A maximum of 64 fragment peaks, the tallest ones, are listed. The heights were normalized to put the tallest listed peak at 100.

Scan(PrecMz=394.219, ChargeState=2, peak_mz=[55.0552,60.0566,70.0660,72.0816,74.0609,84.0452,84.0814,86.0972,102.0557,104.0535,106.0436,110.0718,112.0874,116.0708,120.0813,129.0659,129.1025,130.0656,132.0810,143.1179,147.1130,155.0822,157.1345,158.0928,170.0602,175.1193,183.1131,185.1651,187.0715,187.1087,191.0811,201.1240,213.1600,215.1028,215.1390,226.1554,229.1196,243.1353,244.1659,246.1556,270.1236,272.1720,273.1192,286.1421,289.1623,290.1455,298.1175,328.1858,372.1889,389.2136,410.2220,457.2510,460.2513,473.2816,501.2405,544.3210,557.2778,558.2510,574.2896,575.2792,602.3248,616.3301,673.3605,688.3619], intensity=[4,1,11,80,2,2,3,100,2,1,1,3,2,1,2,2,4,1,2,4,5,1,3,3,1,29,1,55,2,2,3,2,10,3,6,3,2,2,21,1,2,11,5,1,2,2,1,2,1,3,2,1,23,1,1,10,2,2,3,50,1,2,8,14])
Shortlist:
1. VLDAVDR	99%
Formula: C33H58N10O12; Calculated monoisotopic mass: 786.4236 Da; Matched intensity: 73%; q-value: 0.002; Residues the ladder does not order: none
What each peak is:
  72.0816 imm. V
  86.0972 imm. L/I
  112.0874 imm. R-NH3
  158.0928 y1-NH3
  175.1193 y1
  185.1651 a2
  187.0715 DA internal
  187.1087 VD-CO internal
  201.1240 LD-CO internal
  213.1600 b2
  215.1028 VD internal
  229.1196 LD internal
  273.1192 y2-NH3
  286.1421 DAV internal
  290.1455 y2
  328.1858 b3
  372.1889 y3-NH3
  389.2136 y3
  460.2513 y4
  558.2510 y5-NH3
  575.2792 y5
  688.3619 y6

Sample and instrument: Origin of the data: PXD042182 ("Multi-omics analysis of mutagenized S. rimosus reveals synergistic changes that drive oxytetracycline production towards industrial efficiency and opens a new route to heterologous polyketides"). This one is from Streptomyces rimosus subsp. rimosus. Sample details: material: cells. Proteolysis was carried out with trypsin. Recorded on Q Exactive HF. Fragment m/z values are singly charged equivalents where a charge could be assigned, and as recorded otherwise.